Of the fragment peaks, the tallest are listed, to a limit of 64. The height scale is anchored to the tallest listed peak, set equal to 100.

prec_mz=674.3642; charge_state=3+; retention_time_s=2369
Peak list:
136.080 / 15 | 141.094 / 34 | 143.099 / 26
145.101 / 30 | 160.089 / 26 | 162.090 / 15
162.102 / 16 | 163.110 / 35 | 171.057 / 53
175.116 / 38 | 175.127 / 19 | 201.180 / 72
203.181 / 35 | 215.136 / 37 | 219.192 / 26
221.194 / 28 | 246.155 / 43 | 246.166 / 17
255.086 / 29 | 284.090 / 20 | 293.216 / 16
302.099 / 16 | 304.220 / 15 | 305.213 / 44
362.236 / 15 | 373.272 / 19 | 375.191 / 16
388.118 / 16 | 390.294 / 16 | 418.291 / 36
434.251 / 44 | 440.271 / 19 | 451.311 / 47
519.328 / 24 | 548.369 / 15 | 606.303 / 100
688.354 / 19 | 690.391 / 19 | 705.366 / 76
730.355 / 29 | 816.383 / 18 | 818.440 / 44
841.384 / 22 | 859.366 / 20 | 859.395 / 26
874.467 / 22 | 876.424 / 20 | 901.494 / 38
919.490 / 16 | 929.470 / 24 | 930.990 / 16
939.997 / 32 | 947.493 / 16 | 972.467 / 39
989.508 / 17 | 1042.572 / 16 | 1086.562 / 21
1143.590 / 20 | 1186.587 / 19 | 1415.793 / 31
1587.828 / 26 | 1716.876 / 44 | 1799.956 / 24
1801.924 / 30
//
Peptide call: [iTRAQ8plex]-EGDVLTLLESEREAR 99%
Formula: C78[13C]7H145N24[15N]O31
Calculated monoisotopic mass: 2020.0744 Da
Precursor mass error: -1.8 ppm
Explained intensity: 36%
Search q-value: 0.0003
From protein: Small ribosomal subunit protein eS28 (Rps28, P62858)
Residues: 52-66
Measured neutral mass: 2020.071 Da
Residues the ladder does not order: G2-D3, E9-E13
Matched peaks:
ion	m/z
y1	175.116
y2	246.155
intact tag	305.213
b1	434.251
b3	606.303
b4	705.366
y6-NH3	730.355
b5	818.440
y7-NH3	859.395
y7	876.424
b6-H2O	901.494
b6	919.490
y8-NH3	972.467
y8	989.508
y10-NH3	1186.587
y12	1415.793
y14	1587.828

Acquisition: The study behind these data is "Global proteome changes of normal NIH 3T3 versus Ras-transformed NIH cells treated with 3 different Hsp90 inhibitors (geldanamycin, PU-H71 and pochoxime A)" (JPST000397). Species: Mus musculus. Sample details: material: cultured fibroblast cells; time: 24 h treatment; medium: DMEM with 10% fetal bovine serum; mixed in run: normal NIH-3T3 and Ras-transformed NIH-3T3 cells treated with vehicle (DMSO), geldanamycin, PU-H71 or pochoxime A. The digesting enzyme was trypsin. Data were collected on TripleTOF 5600.